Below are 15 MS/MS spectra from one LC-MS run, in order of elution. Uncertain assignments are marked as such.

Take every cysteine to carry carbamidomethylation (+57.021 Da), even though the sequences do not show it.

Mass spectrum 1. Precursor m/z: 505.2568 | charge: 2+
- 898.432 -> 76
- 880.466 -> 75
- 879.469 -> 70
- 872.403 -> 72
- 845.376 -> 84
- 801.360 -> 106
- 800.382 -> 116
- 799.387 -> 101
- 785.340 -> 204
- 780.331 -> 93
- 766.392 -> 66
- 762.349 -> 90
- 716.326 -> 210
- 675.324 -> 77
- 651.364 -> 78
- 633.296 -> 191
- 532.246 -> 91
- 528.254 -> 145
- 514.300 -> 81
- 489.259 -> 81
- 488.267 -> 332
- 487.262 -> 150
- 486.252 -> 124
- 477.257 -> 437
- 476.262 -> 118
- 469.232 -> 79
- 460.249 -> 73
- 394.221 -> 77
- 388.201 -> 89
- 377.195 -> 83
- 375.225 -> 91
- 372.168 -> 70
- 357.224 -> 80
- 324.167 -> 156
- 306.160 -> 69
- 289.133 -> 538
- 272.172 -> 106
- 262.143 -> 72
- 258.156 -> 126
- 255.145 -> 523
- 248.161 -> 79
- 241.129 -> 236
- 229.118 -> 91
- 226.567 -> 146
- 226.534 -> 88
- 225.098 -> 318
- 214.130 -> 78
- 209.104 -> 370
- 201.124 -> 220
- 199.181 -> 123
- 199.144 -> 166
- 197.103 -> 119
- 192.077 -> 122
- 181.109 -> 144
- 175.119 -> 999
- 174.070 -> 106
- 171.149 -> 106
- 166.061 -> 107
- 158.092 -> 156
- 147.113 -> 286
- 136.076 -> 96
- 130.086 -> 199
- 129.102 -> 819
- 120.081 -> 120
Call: no reliable match

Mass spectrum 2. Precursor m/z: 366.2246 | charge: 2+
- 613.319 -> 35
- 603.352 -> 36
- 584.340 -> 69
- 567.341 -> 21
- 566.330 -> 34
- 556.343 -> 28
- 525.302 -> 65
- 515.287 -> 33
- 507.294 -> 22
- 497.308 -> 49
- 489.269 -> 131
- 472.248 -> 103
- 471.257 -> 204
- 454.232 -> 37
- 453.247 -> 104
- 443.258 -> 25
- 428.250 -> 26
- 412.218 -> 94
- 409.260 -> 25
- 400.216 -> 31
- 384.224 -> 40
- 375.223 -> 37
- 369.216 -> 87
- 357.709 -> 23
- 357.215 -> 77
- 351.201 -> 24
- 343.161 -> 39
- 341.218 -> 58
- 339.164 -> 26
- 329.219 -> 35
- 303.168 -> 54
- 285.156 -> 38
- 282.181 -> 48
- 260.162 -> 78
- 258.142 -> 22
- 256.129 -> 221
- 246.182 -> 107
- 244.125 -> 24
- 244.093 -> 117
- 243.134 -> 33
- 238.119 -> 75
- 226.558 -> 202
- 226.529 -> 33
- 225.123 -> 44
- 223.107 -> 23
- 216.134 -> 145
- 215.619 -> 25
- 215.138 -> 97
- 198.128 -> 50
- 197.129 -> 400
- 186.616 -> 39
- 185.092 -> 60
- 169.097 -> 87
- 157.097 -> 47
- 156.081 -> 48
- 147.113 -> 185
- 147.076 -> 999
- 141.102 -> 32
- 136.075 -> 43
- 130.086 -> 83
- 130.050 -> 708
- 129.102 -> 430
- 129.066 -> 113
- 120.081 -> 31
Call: KSAQGIK, uncertain, 50% / something unlisted, uncertain, 50%
Annotation:
129.102  y1-H2O
130.086  y1-NH3
147.113  y1
216.134  b2
357.215  p-H2O 2+
357.709  p-NH3 2+
428.250  y4-NH3
454.232  b5-H2O
472.248  b5
603.352  y6

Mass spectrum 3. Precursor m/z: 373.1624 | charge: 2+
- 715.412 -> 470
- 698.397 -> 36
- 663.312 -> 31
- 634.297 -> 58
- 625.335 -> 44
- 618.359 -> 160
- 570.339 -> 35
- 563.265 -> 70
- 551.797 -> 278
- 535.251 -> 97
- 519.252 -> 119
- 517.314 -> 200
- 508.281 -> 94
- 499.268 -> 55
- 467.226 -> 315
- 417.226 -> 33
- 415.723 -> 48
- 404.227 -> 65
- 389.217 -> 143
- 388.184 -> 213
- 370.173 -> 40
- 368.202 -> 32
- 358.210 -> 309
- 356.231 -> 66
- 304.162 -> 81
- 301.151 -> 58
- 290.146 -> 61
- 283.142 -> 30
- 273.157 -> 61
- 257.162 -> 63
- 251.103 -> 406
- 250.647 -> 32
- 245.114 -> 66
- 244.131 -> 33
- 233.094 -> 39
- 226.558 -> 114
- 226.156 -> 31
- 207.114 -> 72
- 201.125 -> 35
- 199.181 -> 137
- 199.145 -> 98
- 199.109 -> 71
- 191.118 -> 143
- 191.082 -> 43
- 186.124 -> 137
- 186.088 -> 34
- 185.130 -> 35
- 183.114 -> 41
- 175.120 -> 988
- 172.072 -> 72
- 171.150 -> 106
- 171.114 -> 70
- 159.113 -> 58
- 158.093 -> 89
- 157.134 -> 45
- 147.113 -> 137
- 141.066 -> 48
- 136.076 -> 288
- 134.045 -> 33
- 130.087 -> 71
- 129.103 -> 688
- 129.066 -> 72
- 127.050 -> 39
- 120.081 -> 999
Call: not identified

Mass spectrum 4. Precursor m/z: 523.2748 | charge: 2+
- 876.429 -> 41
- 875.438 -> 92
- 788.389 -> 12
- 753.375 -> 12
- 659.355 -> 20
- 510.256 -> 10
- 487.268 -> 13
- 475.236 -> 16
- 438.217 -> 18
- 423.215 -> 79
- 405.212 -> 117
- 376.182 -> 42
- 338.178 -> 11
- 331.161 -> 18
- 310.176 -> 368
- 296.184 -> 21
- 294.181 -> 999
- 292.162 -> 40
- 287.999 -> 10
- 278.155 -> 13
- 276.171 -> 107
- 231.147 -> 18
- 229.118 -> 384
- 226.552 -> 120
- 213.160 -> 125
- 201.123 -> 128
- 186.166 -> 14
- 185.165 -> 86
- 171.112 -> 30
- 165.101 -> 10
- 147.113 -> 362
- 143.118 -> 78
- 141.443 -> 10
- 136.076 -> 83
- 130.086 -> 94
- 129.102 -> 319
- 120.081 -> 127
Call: AVSEALHYR, favoured, 70% / something unlisted, outside chance, 30%
Annotation:
136.076  Imm-Y
143.118  a2
171.112  b2
338.178  y2
438.217  y7 2+
475.236  y3
659.355  y5
788.389  y6
875.438  y7

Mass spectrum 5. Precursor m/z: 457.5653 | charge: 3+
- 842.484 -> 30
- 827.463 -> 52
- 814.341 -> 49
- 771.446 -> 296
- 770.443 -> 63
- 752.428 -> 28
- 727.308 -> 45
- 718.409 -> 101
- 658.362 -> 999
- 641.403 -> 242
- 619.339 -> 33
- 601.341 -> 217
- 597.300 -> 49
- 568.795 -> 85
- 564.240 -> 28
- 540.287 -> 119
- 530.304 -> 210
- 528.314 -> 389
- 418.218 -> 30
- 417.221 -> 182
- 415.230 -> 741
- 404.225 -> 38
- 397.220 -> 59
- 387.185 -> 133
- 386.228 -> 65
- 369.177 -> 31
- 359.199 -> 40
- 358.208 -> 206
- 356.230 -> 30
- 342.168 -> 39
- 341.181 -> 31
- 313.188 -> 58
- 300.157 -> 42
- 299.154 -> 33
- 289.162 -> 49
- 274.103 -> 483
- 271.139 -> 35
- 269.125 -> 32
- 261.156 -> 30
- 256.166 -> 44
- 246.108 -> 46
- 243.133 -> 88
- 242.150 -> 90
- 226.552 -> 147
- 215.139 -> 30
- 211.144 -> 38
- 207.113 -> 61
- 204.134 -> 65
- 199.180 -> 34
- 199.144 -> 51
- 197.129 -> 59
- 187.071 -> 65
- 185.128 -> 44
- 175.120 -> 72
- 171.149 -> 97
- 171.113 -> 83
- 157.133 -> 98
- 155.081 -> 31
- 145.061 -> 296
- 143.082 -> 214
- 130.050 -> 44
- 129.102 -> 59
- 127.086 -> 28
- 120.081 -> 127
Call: unidentified
Several fragments fit a peptide of similar m/z: AALGAIQNR [z=2] - b2 143.082, y1 175.120, b3 256.166, y2 289.162, b4 313.188, y3 417.221, y4 530.304, y5 601.341, y6 658.362, y7 771.446, y8 842.484

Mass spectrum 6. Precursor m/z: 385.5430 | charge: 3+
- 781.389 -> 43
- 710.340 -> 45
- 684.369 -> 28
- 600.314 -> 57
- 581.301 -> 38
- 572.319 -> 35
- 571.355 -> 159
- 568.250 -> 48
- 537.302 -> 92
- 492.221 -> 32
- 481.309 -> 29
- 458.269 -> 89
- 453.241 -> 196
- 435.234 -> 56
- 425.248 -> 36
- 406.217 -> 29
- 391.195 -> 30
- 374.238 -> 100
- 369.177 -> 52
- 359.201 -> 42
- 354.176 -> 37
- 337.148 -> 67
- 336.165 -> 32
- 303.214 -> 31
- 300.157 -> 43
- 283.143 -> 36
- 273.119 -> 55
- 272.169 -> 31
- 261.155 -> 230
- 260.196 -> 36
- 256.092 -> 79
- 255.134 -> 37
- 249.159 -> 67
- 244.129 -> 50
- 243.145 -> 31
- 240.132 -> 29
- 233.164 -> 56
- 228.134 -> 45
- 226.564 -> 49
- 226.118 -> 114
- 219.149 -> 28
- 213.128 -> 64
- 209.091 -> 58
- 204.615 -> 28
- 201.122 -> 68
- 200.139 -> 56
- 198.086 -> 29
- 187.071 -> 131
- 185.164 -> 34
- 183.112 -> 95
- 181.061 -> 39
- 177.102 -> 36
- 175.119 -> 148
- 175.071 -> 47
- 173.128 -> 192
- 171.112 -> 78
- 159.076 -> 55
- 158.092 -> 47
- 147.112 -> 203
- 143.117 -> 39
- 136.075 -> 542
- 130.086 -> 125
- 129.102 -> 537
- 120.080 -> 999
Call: ENKVFYINK, favoured, 75% / something unlisted, outside chance, 25%
Annotation:
120.080  Imm-F
129.102  y1-H2O
130.086  y1-NH3
136.075  Imm-Y
147.112  y1
200.139  internal IN-CO
228.134  internal IN
243.145  y2-H2O
244.129  y2-NH3
261.155  y2
354.176  b3-H2O
374.238  y3
391.195  b6 2+
453.241  b4-H2O
537.302  y4
600.314  b5-H2O
684.369  y5
781.389  b6

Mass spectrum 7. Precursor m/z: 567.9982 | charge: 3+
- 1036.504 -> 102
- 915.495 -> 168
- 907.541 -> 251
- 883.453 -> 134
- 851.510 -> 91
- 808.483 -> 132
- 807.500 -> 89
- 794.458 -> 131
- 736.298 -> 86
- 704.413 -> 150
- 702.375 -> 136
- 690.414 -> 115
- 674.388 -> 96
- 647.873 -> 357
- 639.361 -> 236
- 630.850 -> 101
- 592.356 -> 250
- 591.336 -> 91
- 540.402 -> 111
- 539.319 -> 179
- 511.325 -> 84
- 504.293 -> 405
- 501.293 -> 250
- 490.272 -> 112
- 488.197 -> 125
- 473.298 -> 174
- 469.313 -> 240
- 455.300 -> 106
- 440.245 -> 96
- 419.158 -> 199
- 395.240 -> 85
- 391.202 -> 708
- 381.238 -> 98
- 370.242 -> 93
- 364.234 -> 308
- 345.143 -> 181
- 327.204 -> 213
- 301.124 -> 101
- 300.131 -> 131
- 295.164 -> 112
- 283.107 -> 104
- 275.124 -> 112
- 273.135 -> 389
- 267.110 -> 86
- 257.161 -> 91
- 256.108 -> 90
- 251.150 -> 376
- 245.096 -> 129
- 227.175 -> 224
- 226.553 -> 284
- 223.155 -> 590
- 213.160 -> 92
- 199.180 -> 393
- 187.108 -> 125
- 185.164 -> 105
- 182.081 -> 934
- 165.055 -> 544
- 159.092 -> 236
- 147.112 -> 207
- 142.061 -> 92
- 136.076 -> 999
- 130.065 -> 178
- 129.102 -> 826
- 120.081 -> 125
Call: none found

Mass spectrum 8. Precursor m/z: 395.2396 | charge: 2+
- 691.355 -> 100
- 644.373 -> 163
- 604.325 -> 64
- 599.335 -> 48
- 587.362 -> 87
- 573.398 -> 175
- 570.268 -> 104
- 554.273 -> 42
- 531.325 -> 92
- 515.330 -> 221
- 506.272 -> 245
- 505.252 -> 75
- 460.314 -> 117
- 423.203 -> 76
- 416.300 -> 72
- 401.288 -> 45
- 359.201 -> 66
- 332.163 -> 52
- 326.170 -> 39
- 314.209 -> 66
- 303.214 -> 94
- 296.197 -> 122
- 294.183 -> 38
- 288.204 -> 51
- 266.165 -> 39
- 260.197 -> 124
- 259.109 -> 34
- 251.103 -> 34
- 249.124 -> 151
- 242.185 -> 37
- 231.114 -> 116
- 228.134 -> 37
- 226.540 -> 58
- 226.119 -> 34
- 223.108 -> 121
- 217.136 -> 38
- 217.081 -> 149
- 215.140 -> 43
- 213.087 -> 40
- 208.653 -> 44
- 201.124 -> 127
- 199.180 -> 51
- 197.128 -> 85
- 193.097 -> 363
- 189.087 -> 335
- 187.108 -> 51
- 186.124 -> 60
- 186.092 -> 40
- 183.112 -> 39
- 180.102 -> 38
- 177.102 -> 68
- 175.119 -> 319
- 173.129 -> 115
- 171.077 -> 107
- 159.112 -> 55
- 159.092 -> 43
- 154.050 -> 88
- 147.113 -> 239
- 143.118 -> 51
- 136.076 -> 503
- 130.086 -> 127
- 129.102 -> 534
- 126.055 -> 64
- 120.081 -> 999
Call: SEISLIK, uncertain, 60% / something unlisted, uncertain, 40%
Annotation:
129.102  y1-H2O
130.086  y1-NH3
147.113  y1
189.087  a2
217.081  b2
242.185  y2-H2O
260.197  y2
460.314  y4
573.398  y5

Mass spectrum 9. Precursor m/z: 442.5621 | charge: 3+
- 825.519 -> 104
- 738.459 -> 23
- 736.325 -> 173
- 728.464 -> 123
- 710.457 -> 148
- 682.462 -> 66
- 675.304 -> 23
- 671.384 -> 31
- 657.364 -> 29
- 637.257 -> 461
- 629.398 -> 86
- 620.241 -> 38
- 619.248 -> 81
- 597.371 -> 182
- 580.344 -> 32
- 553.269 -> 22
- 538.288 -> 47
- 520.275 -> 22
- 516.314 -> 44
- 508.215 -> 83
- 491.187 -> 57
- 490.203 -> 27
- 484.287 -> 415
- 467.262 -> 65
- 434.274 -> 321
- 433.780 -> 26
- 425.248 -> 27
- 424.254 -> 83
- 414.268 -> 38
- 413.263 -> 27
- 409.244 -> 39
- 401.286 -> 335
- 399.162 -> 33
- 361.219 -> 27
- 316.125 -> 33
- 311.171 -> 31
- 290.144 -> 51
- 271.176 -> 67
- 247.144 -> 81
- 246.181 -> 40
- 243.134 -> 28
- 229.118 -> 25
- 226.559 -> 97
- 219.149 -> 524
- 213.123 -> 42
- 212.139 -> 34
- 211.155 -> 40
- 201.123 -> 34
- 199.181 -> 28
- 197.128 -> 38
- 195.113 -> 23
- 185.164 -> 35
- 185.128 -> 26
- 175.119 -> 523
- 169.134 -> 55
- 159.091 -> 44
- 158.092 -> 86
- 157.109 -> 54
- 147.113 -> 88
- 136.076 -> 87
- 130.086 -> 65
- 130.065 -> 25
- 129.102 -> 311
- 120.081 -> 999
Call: TKWGSDLEYVK, uncertain, 60% / TKWGSDIEYVK, outside chance, 30%
Mass alone cannot separate the I and L versions.
Annotation for the leading candidate:
129.102  y1-H2O
130.086  y1-NH3
136.076  Imm-Y
147.113  y1
159.091  Imm-W
212.139  b2-H2O
213.123  b2-NH3
246.181  y2
409.244  y3
520.275  y4-H2O
538.288  y4
675.304  b6
Another precursor seems to contribute: RVLDILR [z=2] - y1 175.119, y3 401.286, b4 484.287, y4 516.314, b5 597.371, y5 629.398, b6 710.457, y6 728.464

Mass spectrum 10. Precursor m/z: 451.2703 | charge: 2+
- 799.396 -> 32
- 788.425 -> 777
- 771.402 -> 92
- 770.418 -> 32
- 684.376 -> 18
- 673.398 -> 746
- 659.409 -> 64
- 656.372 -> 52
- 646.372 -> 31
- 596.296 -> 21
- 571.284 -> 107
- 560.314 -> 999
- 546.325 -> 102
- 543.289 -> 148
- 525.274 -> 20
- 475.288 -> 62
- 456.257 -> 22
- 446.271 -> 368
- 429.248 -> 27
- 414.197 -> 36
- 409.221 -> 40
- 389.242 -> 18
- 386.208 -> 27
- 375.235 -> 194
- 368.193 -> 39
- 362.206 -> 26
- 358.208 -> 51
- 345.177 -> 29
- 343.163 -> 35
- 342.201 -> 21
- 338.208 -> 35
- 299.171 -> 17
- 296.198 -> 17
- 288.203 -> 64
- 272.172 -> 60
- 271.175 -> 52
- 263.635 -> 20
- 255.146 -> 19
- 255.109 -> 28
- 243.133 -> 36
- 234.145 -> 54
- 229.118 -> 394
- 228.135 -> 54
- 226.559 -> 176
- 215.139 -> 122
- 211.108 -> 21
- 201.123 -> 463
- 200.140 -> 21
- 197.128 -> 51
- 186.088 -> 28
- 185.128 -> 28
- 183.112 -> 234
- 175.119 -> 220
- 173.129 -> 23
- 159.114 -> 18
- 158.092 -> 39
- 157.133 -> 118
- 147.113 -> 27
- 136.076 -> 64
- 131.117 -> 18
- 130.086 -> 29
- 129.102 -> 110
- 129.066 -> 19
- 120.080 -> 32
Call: ELLALQSK, probable, 90%
Molecular formula: C40H72N10O13
Monoisotopic mass: 900.5280 Da
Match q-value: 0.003
Protein: P-type Cu(+) transporter (Ferpe_1771, H9UE81)
Annotation:
129.102  y1-H2O
130.086  y1-NH3
147.113  y1
215.139  a2
234.145  y2
243.133  b2
338.208  b3-H2O
345.177  y3-NH3
362.206  y3
475.288  y4
546.325  y5
659.409  y6
Another precursor seems to contribute: LDINASIR [z=2] - y1 175.119, b2 229.118, y2 288.203, b3 342.201, y3 375.235, y4 446.271, y5 560.314, y6 673.398, y7 788.425

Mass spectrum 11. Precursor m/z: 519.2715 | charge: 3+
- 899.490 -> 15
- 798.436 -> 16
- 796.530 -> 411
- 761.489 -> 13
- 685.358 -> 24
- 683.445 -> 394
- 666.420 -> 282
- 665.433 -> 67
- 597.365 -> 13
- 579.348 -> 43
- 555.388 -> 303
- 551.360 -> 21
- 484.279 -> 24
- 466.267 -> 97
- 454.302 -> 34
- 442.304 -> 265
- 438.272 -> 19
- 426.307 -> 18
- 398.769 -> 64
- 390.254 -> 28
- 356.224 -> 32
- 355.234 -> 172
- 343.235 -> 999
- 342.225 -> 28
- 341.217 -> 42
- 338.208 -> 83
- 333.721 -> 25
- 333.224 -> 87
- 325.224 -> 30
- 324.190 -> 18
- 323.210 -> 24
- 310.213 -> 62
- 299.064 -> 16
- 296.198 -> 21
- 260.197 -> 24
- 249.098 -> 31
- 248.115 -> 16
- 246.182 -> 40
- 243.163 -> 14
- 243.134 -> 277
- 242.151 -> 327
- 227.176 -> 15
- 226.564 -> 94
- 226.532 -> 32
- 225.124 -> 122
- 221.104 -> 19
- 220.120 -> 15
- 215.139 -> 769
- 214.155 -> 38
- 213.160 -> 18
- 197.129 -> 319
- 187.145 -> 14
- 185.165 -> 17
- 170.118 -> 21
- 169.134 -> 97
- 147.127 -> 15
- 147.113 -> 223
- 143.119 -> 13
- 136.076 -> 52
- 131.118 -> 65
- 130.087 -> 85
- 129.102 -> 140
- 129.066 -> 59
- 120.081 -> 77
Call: none found
Several fragments fit a peptide of similar m/z: EIIQIVPVK [z=2] - y1 147.113, b2 243.134, y2 246.182, y3 343.235, y4 442.304, b4 484.279, y5 555.388, b5 597.365, y6 683.445, y7 796.530

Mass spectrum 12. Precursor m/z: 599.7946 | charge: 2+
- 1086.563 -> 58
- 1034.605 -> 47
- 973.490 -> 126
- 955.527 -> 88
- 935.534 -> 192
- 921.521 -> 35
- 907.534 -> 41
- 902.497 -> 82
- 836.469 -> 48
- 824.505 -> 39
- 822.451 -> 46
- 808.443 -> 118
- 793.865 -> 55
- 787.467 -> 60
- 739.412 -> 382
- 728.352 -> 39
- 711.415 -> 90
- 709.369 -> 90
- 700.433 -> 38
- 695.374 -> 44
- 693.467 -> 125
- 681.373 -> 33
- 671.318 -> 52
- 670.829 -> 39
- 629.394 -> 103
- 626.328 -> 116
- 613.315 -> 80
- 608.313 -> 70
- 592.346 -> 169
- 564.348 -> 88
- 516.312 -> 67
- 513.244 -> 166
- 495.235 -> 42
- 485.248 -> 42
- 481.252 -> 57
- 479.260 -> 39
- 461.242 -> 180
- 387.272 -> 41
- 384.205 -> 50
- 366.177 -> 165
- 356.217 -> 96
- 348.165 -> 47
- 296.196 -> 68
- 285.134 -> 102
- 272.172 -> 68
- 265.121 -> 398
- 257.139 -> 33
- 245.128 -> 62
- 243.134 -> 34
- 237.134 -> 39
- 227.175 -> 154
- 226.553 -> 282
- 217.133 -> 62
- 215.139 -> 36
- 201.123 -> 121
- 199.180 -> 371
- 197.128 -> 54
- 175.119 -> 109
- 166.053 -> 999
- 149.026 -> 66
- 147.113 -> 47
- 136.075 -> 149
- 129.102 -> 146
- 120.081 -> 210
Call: no peptide assigned
Several fragments fit a peptide of similar m/z: KPVVVGLMADSALEVIR [z=3] - y1 175.119, y3 387.272, y4 516.312, y5 629.394, b7 693.467, y6 700.433, y7 787.467, b8 824.505, y8 902.497

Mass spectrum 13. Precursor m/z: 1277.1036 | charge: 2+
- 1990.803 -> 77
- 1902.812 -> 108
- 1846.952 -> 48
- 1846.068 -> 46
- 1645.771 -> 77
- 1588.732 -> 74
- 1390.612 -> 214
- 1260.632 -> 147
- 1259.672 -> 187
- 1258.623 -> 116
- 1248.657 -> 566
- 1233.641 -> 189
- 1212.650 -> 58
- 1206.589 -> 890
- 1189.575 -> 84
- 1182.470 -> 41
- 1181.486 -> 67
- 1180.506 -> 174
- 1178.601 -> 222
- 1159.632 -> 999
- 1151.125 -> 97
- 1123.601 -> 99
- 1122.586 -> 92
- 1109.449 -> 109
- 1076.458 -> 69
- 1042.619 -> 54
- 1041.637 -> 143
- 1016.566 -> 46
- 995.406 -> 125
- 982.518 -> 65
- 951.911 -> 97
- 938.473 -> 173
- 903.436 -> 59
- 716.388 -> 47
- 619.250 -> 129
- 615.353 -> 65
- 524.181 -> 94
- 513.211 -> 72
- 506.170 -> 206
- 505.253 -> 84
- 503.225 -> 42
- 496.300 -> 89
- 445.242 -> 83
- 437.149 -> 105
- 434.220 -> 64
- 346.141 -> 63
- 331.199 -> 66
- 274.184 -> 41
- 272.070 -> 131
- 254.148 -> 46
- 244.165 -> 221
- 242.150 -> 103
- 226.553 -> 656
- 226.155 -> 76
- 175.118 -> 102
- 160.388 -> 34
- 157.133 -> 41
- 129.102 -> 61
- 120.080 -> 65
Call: not identified

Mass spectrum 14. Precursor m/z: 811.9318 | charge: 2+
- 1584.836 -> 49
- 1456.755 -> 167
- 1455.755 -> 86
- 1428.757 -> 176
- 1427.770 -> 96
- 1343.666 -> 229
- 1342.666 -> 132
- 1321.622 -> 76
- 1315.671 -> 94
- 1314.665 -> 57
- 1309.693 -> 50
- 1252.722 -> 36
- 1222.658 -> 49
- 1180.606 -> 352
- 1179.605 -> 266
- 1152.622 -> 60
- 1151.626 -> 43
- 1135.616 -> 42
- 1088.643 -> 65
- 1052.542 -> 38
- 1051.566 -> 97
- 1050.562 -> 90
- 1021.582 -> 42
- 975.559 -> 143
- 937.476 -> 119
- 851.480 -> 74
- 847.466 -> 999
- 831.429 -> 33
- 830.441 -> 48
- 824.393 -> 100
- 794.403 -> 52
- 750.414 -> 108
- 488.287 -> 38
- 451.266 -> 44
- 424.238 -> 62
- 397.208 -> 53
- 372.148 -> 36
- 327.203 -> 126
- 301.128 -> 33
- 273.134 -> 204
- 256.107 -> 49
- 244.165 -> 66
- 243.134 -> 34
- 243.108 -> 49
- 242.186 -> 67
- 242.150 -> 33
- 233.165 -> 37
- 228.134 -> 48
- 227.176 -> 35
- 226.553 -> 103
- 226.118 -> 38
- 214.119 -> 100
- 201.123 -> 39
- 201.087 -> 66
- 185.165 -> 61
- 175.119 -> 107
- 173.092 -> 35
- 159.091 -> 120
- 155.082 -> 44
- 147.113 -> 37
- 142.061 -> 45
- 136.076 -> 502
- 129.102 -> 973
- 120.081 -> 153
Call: AELSSNGLFTMIIAR, probable, 90%
Molecular formula: C71H119N19O22S
Monoisotopic mass: 1621.8498 Da
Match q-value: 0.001
Protein: Response regulator containing a CheY-like receiver domain and an HD-GYP domain (Ferpe_1933, H9UEN9)
Annotation:
120.081  Imm-F
173.092  a2
175.119  y1
201.087  b2
851.480  y7
1021.582  y9
1222.658  y11
1309.693  y12
Another precursor seems to contribute: FLERYDLLEYLKPGIELYR [z=3] - y3 451.266, y6 750.414, b6 824.393, y7 847.466, b7 937.476, y8 975.559, b8 1050.562, y9 1088.643, b9 1179.605, b10 1342.666, b11 1455.755

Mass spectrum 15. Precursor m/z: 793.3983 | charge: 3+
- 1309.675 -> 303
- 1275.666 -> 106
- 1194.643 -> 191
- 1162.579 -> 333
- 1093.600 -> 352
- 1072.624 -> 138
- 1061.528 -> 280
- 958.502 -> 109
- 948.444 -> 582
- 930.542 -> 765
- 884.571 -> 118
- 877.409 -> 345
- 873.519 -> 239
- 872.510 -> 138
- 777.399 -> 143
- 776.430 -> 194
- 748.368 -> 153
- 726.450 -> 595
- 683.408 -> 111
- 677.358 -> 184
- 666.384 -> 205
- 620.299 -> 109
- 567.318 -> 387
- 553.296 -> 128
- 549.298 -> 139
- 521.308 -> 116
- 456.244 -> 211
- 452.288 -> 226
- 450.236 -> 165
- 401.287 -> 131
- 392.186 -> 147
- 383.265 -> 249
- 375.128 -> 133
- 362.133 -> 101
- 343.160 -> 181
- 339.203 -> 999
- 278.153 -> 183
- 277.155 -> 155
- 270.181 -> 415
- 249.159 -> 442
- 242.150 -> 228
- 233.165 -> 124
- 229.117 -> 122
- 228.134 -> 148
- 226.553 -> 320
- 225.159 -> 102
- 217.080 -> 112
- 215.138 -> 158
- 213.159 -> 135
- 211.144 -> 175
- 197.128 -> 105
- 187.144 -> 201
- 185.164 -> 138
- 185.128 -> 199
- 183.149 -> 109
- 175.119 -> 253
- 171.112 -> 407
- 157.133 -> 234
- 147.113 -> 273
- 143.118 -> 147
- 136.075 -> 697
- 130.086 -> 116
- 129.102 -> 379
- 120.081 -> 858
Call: no confident match
Several fragments fit a peptide of similar m/z: VAVLVSSGMGGFLTLAEQNEVMK [z=3] - y1 147.113, b2 171.112, b3 270.181, y2 278.153, b4 383.265, y6 748.368, y7 877.409, y8 948.444, b11 958.502, y9 1061.528, y10 1162.579, y11 1275.666

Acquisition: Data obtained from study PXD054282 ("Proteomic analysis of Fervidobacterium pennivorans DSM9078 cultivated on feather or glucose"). Source organism: Fervidobacterium pennivorans DSM 9078. The study asks which enzymes the thermophilic anaerobe Fervidobacterium pennivorans DSM 9078 uses to degrade chicken feather keratin. Cells were grown with feather or glucose as the sole carbon source, and both the cellular proteome and the exoproteome were analysed by label-free shotgun proteomics. Experimental condition: strain: DSM 9078; genome: CP003260. Proteins were cut into peptides with trypsin. Note that the instrument was Orbitrap Exploris 480.